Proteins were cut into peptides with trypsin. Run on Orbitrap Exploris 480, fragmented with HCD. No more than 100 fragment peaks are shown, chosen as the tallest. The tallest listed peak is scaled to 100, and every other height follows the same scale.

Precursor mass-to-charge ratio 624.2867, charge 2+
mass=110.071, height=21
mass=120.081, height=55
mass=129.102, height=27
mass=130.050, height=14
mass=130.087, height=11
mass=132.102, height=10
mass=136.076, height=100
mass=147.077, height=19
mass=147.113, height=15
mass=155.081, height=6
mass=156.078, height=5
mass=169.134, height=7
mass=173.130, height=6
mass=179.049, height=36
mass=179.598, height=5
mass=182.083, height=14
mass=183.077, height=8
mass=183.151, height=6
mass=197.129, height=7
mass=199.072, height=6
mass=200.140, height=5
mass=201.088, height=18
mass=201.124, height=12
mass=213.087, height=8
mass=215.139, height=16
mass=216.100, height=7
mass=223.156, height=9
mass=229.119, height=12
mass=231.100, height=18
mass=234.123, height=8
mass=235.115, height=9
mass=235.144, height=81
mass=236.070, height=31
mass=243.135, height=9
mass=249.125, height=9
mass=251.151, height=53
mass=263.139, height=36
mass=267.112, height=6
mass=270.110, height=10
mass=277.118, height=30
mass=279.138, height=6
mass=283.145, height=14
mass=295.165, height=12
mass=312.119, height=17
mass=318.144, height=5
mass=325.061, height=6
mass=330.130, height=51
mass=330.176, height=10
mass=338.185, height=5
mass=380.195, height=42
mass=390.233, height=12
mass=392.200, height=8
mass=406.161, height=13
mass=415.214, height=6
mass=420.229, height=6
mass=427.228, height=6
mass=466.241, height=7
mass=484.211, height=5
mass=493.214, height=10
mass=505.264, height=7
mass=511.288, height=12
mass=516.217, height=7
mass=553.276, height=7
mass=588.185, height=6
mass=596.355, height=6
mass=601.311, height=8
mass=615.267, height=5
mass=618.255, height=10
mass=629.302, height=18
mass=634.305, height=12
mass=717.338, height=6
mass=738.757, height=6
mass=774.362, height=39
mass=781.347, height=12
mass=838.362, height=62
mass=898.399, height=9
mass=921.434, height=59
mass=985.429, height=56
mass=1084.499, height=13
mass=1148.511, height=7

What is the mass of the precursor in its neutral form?
Computed: 1246.559 Da. Method: (m/z − 1.00728) × 2.

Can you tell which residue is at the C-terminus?
The residue is lysine (K).

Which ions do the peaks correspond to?
y1 +K	147.113
y4 +GSV	390.233
y5 +D	505.264
y6 +E	634.305
y7 +M(ox)	781.347
y8 +G	838.362
y9 +F	985.429
y9(2+)	493.214
y10 +Y	1148.511
b2 +VY	263.139
y1-H2O	129.102
y1-NH3	130.087
y7-CH4SO	717.338
y8-CH4SO	774.362
y9-CH4SO	921.434
y9-H2O(2+)	484.211
y10-CH4SO	1084.499
b3-H2O	392.200
a2	235.144
imm(F)	120.081
imm(Y)	136.076

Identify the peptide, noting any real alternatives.
* VYFGM(ox)EDGSVK (0.99)

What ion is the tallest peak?
That's imm(Y) at m/z 136.076, in other words the immonium ion of tyrosine.

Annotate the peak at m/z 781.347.
mz=781.347; ion=y7; description=the last 7 residues (MEDGSVK), charge 1+